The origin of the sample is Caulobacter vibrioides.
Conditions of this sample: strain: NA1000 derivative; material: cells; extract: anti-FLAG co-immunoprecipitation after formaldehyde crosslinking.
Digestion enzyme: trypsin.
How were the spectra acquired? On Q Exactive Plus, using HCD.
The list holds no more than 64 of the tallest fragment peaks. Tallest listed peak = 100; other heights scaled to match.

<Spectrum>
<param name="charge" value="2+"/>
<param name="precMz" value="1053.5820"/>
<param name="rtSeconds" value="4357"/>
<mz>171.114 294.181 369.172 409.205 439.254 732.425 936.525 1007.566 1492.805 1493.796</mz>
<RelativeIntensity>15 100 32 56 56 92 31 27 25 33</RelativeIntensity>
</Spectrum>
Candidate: GLESVKDSGLLAGFPLIDFK (very likely, 90%)
Elemental formula: C98H156N22O29 | Calculated monoisotopic mass: 2105.1409 Da | Precursor error: +4.1 ppm | Explained intensity: 100% | Bond coverage: 7 of 19 | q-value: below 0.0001 | Source protein: Elongation factor G (fusA, B8H414) | Residues: 545-564 | Order not shown by the fragments: G1-L2, E3-K6, D7-L11, G13-F14, P15-I17, F19-K20
Fragment annotation: 171.11 = b2; 294.18 = y2; 369.17 = b4-18; 409.21 = y3; 439.25 = int(PLID); 732.43 = y6; 936.53 = y8; 1007.57 = y9; 1492.81 = y14; 1493.80 = y14 isotope